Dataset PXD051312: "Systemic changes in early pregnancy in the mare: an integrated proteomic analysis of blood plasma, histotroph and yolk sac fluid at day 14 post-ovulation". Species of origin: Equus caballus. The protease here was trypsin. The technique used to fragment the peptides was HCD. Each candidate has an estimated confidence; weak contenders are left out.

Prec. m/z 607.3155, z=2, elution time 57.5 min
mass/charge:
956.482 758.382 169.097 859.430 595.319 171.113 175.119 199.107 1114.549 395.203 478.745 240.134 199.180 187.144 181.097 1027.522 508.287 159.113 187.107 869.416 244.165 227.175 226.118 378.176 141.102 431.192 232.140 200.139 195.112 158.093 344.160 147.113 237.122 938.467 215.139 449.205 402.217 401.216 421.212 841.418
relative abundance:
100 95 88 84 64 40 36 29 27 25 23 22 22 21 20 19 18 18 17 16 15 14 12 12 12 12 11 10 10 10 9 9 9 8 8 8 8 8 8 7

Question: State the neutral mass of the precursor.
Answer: Result 1212.616 Da; calc: (m/z − 1.00728) × 2.

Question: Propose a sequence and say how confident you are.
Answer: {"VSAPTYSIYGR": 0.99}

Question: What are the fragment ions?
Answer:
158.093,y1-NH3
159.113,a2
169.097,b2-H2O
171.113,int PT-CO
175.119,y1
181.097,int PT-H2O
187.107,b2
199.107,int PT
232.140,y2
240.134,b3-H2O
378.176,y3-NH3
395.203,y3
421.212,y7-H2O++
449.205,int PTYS
478.745,y8++
508.287,y4
595.319,y5
758.382,y6
841.418,y7-H2O
859.430,y7
938.467,y8-H2O
956.482,y8
1027.522,y9
1114.549,y10

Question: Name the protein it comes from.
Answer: Ciliary microtubule associated protein 1B (CIMAP1B, F6RTQ9), residues 228 to 238.